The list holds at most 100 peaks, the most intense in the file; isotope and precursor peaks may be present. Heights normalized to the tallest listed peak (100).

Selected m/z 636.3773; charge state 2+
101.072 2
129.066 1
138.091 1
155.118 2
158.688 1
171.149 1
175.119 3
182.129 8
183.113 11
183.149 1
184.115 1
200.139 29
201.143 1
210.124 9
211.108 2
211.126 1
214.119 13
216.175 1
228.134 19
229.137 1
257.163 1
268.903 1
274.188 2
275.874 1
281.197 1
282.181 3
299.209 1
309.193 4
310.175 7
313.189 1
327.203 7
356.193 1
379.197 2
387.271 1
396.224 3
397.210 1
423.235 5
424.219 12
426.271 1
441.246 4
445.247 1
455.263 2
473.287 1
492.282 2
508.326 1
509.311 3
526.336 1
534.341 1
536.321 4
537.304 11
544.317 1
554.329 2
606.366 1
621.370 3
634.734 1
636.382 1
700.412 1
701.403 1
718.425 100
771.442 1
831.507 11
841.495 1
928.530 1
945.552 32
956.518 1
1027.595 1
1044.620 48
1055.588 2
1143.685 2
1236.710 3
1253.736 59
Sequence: QVVNIPSFIVR
Certainty: almost certain
Formula: C59H98N16O15; Calculated mass: 1270.7398 Da; Precursor mass error: +0.2 ppm; Explained intensity: 76%; Backbone bonds with an ion: 10 of 10; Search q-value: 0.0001; Protein: Small ribosomal subunit protein uS4 (RPS9, P46781); Location: 140-150; Species: Homo sapiens; Measured neutral mass: 1270.740 Da; Residues the ladder does not order: none
Peaks accounted for:
| m/z | ion |
|---|---|
| 718.425 | y6 |
| 1044.620 | y9 |
| 945.552 | y8 |
| 200.139 | a2 |
| 228.134 | b2 |
| 214.119 | internal VN |
| 424.219 | b4-NH3 |
| 537.304 | b5-NH3 |
| 831.507 | y7 |
| 210.124 | b2-H2O |
| 327.203 | b3 |
| 310.175 | b3-NH3 |
| 423.235 | b4-H2O |
| 309.193 | b3-H2O |
| 441.246 | b4 |
| 536.321 | b5-H2O |
| 175.119 | y1 |
| 621.370 | y5 |
| 554.329 | b5 |
| 211.108 | b2-NH3 |
| 1143.685 | y10 |
| 101.072 | a1 |
| 274.188 | y2 |
| 526.336 | a5 |
| 701.403 | y6-NH3 |
| 201.143 | a2 isotope |
| 387.271 | y3 |
| 928.530 | y8-NH3 |
| 299.209 | a3 |
| 313.189 | internal VVN |
| 700.412 | y6-H2O |
| 445.247 | internal IPSF |
| 426.271 | internal VVNI |
| 229.137 | b2 isotope |
| 534.341 | y4 |
| 636.382 | parent++ |
| 1027.595 | y9-NH3 |
| 211.126 | b2-H2O isotope |
| 257.163 | y2-NH3 |
| 544.317 | internal PSFIV |

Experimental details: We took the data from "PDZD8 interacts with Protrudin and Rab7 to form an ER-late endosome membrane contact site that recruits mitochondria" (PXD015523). Species of origin: Homo sapiens. The sample was digested using trypsin. The experiment used Q Exactive Plus as its mass spectrometer. Note that fragments of known charge are reported as if singly charged.